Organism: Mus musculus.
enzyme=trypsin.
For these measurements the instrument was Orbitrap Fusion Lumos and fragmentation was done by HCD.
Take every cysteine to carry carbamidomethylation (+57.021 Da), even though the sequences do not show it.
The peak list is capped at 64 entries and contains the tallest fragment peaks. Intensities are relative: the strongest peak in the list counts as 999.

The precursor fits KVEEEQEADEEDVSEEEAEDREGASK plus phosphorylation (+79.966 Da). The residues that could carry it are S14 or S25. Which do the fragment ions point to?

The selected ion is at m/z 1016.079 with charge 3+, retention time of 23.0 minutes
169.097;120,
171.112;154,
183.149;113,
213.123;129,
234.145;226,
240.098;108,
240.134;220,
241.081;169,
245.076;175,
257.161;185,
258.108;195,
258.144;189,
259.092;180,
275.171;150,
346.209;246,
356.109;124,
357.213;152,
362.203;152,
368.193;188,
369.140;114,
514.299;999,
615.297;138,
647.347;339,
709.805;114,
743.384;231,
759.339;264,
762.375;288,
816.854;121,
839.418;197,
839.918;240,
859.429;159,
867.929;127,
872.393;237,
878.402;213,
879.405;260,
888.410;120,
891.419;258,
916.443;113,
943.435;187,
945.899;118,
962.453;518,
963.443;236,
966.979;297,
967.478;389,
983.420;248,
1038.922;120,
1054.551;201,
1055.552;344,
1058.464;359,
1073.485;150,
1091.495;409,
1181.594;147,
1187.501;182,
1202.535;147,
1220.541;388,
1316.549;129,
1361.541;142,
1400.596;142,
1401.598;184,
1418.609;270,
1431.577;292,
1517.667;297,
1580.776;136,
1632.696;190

The answer is S14, corresponding to KVEEEQEADEEDVS[Phospho]EEEAEDREGASK. The modification must be on S14, not on S25, to fit y9 at 962.453, y10 at 1091.495 and y11 at 1220.541.

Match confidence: 0.98
Interpreted peaks:
962.45 y9
1091.50 y10
1220.54 y11
1058.46 b9
647.35 y6
1517.67 y14-H3PO4
1431.58 b12
762.38 y7
1418.61 y13-H3PO4
759.34 y14-H3PO4²⁺
891.42 y8
983.42 p-H3PO4³⁺
872.39 b7
234.15 y2
258.11 internal-EQ
1632.70 y15-H3PO4
943.44 b8
1187.50 b10
259.09 internal-EE
245.08 internal-DE
241.08 internal-EE-H2O
362.20 y4
357.21 b3
1073.49 y10-H2O
1202.54 y11-H2O
615.30 b5
1316.55 b11
816.85 y15-H3PO4²⁺
1038.92 y19-H3PO4²⁺
945.90 y17-H3PO4²⁺
709.81 y13-H3PO4²⁺
240.10 internal-EQ-H2O